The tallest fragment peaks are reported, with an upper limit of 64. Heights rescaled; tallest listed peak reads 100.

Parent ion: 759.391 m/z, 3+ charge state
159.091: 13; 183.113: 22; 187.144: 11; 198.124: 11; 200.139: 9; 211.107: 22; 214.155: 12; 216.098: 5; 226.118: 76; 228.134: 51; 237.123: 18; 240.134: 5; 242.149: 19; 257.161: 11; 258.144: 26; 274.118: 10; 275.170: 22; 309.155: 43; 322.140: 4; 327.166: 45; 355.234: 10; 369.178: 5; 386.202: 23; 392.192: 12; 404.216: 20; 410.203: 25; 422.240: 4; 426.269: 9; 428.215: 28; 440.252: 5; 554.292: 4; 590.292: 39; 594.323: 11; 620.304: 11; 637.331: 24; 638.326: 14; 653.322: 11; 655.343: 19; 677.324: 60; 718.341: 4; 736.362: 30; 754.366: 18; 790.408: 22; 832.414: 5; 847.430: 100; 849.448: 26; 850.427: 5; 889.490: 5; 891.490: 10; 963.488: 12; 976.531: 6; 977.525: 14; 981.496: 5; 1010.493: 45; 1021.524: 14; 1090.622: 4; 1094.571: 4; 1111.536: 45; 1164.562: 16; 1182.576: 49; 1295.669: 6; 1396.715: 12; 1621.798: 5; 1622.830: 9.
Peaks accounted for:
275.170,y2
404.216,y3
590.292,y4
677.324,y5
790.408,y6
847.430,y7
1010.493,y8
1111.536,y9
1182.576,y10
1295.669,y11
1396.715,y12
1621.798,y14
228.134,b2
554.292,b5
655.343,b6
981.496,b9
1094.571,b10
257.161,y2-H2O
258.144,y2-NH3
386.202,y3-H2O
1164.562,y10-H2O
754.366,y13-NH3^2+
211.107,b2-NH3
637.331,b6-H2O
963.488,b9-H2O
200.139,a2
198.124,internal-PQ-CO
226.118,internal-PQ
274.118,internal-SW
309.155,internal-PQT-H2O
322.140,internal-TYG
327.166,internal-PQT
428.215,internal-PQTT
440.252,internal-PQTI
653.322,internal-PQTTPQ
159.091,W immonium
Candidate peptides: {"LNPQTTPQTIATYGLSWEQK": 0.99}
Mods: none | Formula: C102H158N26O33 | Calculated monoisotopic mass: 2275.1485 Da | Share of listed intensity explained: 74%

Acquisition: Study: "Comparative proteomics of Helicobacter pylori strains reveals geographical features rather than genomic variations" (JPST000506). Proteolysis was carried out with trypsin.